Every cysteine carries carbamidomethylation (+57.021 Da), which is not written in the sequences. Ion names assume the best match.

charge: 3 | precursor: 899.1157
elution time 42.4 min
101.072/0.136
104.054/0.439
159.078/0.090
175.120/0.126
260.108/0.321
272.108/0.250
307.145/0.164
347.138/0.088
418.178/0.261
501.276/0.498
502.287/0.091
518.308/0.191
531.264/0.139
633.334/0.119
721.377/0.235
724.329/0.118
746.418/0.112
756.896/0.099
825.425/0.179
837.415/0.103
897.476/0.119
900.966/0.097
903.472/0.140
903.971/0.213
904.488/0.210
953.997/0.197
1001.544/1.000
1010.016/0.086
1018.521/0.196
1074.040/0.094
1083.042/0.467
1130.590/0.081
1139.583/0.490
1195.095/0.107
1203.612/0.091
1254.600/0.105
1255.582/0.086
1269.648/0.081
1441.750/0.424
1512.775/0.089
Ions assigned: 175.12 [y(1) +R]; 518.31 [y(4) +QSK]; 633.33 [y(5) +D]; 746.42 [y(6) +L]; 904.49 [y(8) +SA]; 1001.54 [y(9) +P]; 501.28 [y(9)^2]; 1441.75 [y(14)]; 721.38 [y(14)^2]; 1512.78 [y(15) +A]; 756.90 [y(15)^2]; 825.43 [y(16)^2 +H]; 903.47 [y(18)^2 +GV]; 954.00 [y(19)^2 +T]; 1018.52 [y(20)^2 +E]; 1083.04 [y(21)^2 +E]; 1139.58 [y(22)^2 +L]; 1203.61 [y(23)^2 +Q]; 159.08 [b(2) +AS]; 418.18 [b(4) +MQ]; 531.26 [b(5) +L]; 1074.04 [y(21)-H2O^2]; 1195.10 [y(23)-NH3^2]; 272.11 [b(3)-H2O]; 260.11 [MQ internal]; 347.14 [SMQ internal]; 101.07 [imm Q]; 104.05 [imm M]; 903.97 [y(18)^2 M+1]
Possible sequences: {"ASMQLEETGVHAPGASQPSALDQSKR": 0.99}
Modified residues: none
Theoretical neutral mass: 2694.3031 Da
Explained intensity: 86%
Bond coverage: 16 of 25
Source protein: Ankyrin repeat and SAM domain-containing protein 1A (ANKS1A, Q92625)
Observed mass: 2694.325 Da
Stretches of unproven order: A1-S2, G9-V10, P13-Q17, S19-A20, Q23-K25

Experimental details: Species sampled: Homo sapiens. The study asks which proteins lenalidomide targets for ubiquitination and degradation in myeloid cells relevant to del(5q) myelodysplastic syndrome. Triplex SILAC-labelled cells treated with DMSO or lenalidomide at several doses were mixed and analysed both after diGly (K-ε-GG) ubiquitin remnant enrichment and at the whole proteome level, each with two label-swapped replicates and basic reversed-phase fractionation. enzyme=trypsin. Ion dissociation was performed by HCD.